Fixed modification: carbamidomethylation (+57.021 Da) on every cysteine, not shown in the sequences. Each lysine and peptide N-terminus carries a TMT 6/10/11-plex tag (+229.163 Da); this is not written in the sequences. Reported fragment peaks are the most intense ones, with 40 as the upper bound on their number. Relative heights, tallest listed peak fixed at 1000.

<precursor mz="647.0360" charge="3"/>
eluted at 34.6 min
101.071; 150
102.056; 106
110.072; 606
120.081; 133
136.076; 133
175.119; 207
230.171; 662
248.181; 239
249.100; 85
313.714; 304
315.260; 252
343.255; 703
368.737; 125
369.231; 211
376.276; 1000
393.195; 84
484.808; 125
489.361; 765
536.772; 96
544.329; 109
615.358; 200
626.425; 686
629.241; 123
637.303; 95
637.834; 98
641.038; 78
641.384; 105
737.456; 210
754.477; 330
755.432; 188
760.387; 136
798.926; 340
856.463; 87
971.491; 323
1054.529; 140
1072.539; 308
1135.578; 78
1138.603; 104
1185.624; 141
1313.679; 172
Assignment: IPGEETDTIQHIK
Reliability: firm
Other possibilities: none
Elemental formula: C80[13C]8H145N19[15N]2O27
Monoisotopic mass: 1938.0828 Da
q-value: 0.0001
Protein match: Carnitine O-palmitoyltransferase 1, liver isoform (Cpt1a, P32198)
Stretches of unproven order: P2-T6
Identified fragments: 376.276: y1, 489.361: y2, 343.255: b1, 626.425: y3, 230.171: tag ion, 110.072: imm H, 798.926: y12++, 754.477: y4, 971.491: b7, 1072.539: b8, 313.714: y3++, 315.260: a1, 369.231: y4-NH3++, 737.456: y4-NH3, 1313.679: b10, 101.071: imm Q, 1185.624: b9, 1054.529: b8-H2O, 484.808: y6++, 629.241: int(PGEETD), 102.056: imm E, 856.463: b6, 641.038: parent-H2O+++

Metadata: In terms of species, the sample is from Rattus norvegicus. Recorded for this sample: material: adenohypophysis; multiplexed conditions: negative control and GnRH (gonadorelin) treated. Protease used: trypsin. MS/MS on Q Exactive HF, fragmentation by HCD.